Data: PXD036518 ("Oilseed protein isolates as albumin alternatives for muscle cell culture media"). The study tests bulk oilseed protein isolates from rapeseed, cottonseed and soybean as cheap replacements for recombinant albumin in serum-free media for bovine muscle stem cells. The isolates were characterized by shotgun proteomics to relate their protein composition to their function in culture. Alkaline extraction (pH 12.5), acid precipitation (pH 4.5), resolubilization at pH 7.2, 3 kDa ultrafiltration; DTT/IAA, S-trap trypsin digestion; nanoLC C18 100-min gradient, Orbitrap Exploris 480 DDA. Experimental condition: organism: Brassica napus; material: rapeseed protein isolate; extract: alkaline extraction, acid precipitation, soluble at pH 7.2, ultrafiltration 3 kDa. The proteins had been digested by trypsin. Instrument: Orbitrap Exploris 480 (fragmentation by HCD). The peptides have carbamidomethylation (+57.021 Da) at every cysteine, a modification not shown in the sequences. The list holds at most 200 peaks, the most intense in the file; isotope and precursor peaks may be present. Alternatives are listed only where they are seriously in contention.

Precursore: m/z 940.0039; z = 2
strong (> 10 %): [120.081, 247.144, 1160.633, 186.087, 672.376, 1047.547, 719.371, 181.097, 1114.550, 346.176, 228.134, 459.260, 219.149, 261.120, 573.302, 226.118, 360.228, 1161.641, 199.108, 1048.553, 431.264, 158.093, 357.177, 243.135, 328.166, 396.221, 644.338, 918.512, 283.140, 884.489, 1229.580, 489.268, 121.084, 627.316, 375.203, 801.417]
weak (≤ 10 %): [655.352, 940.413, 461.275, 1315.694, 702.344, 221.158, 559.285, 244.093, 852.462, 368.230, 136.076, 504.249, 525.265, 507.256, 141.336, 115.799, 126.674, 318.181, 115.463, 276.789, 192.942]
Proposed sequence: FVIEPQGLYLPTFLNAG
Certainty: high, 90%
Intensity explained: 75%
Neutral mass: 1877.993 Da
Order not shown by the fragments: F1-V2, P5-L8, P11-L14, N15-G17
Interpreted peaks:
F immonium: 120.08
F immonium 13C: 121.08
Y immonium: 136.08
internal QG-CO: 158.09
internal PT-H2O: 181.10
internal QG: 186.09
internal PT: 199.11
a2: 219.15
internal PQ: 226.12
internal LN: 228.13
internal IE: 243.14
y3-NH3: 244.09
b2: 247.14
y3: 261.12
internal PQG: 283.14
internal PTF-H2O: 328.17
internal PTF: 346.18
y4-NH3: 357.18
b3: 360.23
internal FLN: 375.20
internal PQGL: 396.22
internal LPTF: 459.26
a4: 461.28
b4: 489.27
y5-NH3: 504.25
internal PQGLY: 559.29
internal PTFLN: 573.30
internal PTFLNA: 644.34
y7-NH3: 702.34
y7: 719.37
b8: 884.49
b9: 1047.55
b9 13C: 1048.55
b10: 1160.63
b10 13C: 1161.64